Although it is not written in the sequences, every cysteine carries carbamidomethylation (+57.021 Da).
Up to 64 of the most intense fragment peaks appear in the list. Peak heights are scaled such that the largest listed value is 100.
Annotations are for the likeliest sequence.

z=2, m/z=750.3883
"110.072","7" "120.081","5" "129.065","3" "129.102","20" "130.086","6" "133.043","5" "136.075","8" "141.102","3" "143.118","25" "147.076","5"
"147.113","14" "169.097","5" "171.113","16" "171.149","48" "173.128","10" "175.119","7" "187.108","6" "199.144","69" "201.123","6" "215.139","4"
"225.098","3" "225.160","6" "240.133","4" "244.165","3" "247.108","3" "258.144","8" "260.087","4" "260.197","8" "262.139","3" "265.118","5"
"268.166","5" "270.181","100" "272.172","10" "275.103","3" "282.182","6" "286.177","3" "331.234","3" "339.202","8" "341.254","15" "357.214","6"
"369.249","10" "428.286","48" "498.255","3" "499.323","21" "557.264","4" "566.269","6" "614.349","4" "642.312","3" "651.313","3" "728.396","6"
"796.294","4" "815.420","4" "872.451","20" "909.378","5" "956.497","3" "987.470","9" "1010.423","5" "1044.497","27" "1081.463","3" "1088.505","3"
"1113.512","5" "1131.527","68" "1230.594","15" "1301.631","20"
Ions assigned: y1 +K (147.113), y2 +L (260.197), y3 +A (331.234), y4 +P (428.286), y5 +A (499.323), y6 +D (614.349), y7 +N (728.396), y8 +S (815.420), y9 +G (872.451), y10 +D (987.470), y11 +G (1044.497), y12 +S (1131.527), y12++ (566.269), y13 +V (1230.594), y14 +A (1301.631), y14++ (651.313), b2 +VV (199.144), b3 +A (270.181), b4 +V (369.249), y1-H2O (129.102), y1-NH3 (130.086), y12-H2O (1113.512), y12-H2O++ (557.264), y14-H2O++ (642.312), a2 (171.149), a4 (341.254), int AP-CO (141.102), int VA-CO (143.118), int AP (169.097), int VA (171.113), int VS (187.108), int APA (240.133), int AVS (258.144), int SGD (260.087), int PAL (282.182), int VAVS (357.214)
Likeliest peptide: VVAVSGDGSNDAPALK [0.99]
Mods: none
Calculated mass: 1498.7627 Da
Precursor mass error: -0.5 ppm
Matched intensity: 82%
Cleavages seen: 14 of 15
Protein's organism: Giardia intestinalis
Measured neutral mass: 1498.762 Da
Order taken from the database: none

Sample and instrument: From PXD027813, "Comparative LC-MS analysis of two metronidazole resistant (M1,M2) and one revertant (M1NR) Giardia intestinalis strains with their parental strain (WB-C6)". Organism of origin: Giardia lamblia ATCC 50803. Proteomic comparison of two UV-mutagenesis-derived, in vitro selected metronidazole-resistant Giardia intestinalis lines (M1, M2) and a spontaneous sensitive revertant (M1NR) with their parental line WB-C6, to find changes underlying metronidazole resistance. Four replicates per line were grown without metronidazole; M1 was also grown with 20 µM metronidazole. Experimental condition: material: trophozoite cells; medium: TYI-S-33; strain: WB-C6; genotype: parental, metronidazole sensitive. Digestion: trypsin. Data were collected with HCD fragmentation on Q Exactive Plus.